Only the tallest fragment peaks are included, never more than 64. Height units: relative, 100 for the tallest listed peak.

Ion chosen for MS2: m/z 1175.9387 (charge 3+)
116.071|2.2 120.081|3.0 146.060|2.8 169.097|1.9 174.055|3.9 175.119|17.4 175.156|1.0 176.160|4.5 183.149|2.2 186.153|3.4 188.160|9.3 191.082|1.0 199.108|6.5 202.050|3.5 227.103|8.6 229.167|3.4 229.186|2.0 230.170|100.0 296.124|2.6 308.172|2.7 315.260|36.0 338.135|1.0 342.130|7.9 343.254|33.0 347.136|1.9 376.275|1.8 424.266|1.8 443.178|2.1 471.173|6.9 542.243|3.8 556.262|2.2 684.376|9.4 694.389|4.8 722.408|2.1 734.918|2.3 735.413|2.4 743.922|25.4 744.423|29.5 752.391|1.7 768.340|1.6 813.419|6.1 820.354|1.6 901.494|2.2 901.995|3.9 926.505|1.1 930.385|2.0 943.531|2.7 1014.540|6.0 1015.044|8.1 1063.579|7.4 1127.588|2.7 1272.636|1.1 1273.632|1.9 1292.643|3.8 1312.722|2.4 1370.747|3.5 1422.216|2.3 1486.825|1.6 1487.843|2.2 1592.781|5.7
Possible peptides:
#1 (tmt)-IPEDEIW(diox)QPEPESLDVPARPITSTFLER | 0.40
#2 something else | 0.60
Fragment annotation: F immonium = 120.081; y(1) = 175.119; tag ion = 230.170; a(1) = 315.260; int. PED = 342.130; b(1) = 343.254; int. VPAR = 424.266; int. EPES = 443.178; int. PEDE = 471.173; int. PESLD = 542.243; b(4) = 684.376; y(12)²⁺ = 694.389; y(13)-H2O²⁺ = 734.918; y(13)-NH3²⁺ = 735.413; y(13)²⁺ = 743.922; y(13)²⁺ iso1 = 744.423; y(6) = 752.391; b(5) = 813.419; y(16)²⁺ = 901.494; y(16)²⁺ iso1 = 901.995; b(6) = 926.505; y(18)²⁺ = 1014.540; y(18)²⁺ iso1 = 1015.044; y(9) = 1063.579; y(20)²⁺ = 1127.588; b(8) = 1272.636; y(12)-NH3 = 1370.747; b(23)-H2O²⁺ = 1422.216; y(13) = 1486.825

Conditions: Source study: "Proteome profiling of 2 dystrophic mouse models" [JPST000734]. In terms of species, the sample is from Mus musculus. Recorded for this sample: strain: C57BL/6 background; material: tibialis anterior muscle; health: mixed: healthy and Duchenne muscular dystrophy models; time: 16 weeks of age; multiplexed genotypes: wild type, mdx, mdx52 (3 mice each); fraction: IEF fraction 19. enzyme=trypsin. Fragmentation was carried out by HCD, with Q Exactive as the instrument.